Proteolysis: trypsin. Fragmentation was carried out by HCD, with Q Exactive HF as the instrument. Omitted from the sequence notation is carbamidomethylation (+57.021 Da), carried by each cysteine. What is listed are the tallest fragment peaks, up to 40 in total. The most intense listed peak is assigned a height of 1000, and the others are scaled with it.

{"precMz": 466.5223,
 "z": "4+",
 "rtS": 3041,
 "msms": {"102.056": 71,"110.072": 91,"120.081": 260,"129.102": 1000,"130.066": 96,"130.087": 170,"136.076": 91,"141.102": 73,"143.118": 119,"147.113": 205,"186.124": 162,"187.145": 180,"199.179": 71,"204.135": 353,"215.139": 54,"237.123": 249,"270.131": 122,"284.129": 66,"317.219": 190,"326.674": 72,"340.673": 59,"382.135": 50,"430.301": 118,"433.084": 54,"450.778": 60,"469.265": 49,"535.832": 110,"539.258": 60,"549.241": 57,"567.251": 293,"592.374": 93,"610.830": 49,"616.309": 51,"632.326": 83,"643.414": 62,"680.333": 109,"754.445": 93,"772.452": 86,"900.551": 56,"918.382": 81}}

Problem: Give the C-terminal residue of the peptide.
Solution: Lysine, i.e. K.

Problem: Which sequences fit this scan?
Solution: GKEDHLIGLKENVILGK
Confidence in the match: 99%

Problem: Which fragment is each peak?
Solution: 102.056 -> imm(E); 110.072 -> imm(H); 129.102 -> y1-H2O; 130.087 -> y1-NH3; 147.113 -> y1; 186.124 -> b2; 204.135 -> y2; 284.129 -> b5 2+; 317.219 -> y3; 340.673 -> b6 2+; 382.135 -> internal EDH; 430.301 -> y4; 450.778 -> y8 2+; 535.832 -> y10 2+; 539.258 -> a5; 549.241 -> b5-H2O; 567.251 -> b5; 592.374 -> y11 2+; 610.830 -> b11 2+; 643.414 -> y6; 680.333 -> b6; 754.445 -> y7-H2O; 772.452 -> y7; 900.551 -> y8